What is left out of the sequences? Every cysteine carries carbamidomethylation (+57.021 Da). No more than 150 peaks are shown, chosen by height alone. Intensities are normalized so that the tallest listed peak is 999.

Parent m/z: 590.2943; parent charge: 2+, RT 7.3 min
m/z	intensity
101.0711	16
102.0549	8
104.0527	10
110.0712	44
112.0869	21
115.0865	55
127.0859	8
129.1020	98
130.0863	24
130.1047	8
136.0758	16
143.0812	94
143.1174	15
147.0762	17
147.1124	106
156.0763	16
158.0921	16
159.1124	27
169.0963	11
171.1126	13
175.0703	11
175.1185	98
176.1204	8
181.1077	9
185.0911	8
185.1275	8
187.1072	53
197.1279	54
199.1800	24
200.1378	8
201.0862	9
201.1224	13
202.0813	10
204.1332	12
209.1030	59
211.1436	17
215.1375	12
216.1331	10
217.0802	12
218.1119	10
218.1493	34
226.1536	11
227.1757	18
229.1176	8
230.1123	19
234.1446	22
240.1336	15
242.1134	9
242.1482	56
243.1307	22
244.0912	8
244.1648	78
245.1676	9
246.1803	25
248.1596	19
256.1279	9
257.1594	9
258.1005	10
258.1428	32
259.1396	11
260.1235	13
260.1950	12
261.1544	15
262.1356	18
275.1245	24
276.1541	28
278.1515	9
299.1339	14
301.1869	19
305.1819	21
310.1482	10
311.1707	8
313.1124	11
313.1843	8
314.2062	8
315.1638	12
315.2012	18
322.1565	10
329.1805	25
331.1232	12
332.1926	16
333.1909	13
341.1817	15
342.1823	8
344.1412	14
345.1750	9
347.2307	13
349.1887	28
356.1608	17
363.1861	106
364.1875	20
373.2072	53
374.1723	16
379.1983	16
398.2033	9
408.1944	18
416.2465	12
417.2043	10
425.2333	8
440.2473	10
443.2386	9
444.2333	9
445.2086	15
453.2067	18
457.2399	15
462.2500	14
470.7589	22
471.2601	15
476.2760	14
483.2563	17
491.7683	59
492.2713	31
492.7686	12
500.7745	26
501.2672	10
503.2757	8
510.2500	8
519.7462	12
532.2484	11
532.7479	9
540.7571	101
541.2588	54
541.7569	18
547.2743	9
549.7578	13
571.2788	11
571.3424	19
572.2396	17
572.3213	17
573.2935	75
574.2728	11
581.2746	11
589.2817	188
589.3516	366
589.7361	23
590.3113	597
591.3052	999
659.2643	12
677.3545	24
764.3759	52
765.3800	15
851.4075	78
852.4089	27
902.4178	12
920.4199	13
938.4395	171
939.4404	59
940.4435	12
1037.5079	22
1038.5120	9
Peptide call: AAVSSSSSSTAPK, very high
Modified residues: none
Precursor neutral mass: 1178.574 Da
Residues whose order the peaks leave open: none
Annotated peaks:
- y_1, 147.11
- y_2, 244.16
- y_3, 315.20
- y_4, 416.25
- y_5, 503.28
- y_8, 764.38
- y_9, 851.41
- y_10, 938.44
- y_11, 1037.51
- b_2, 143.08
- b_3, 242.15
- b_4, 329.18
- y_1-H2O, 129.10
- y_1-NH3, 130.09
- y_2-H2O, 226.15
- y_9-H2O^2+, 417.20
- y_11-H2O^2+, 510.25
- b_4-H2O, 311.17
- b_5-H2O, 398.20
- a_2, 115.09
- a_4, 301.19
- internal AVS-H2O, 240.13
- internal STA-H2O, 242.11
- internal AVS, 258.14
- internal STA, 260.12
- internal AVSS, 345.18
- y_1-H2O 13C, 130.10
- y_2 13C, 245.17
- y_8 13C, 765.38
- y_9 13C, 852.41
- y_10 13C, 939.44
- y_10 13C2, 940.44
- y_11 13C, 1038.51

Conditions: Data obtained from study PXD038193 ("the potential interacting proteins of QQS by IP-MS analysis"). Organism(s): Arabidopsis thaliana. Sample conditions: material: anthers; time: flower stage 12-15; genotype: QQS overexpression (35S:QQS-Flag); extract: anti-FLAG immunoprecipitation. Proteins were digested with trypsin. Mass spectrometer: LTQ. Fragmentation method: HCD.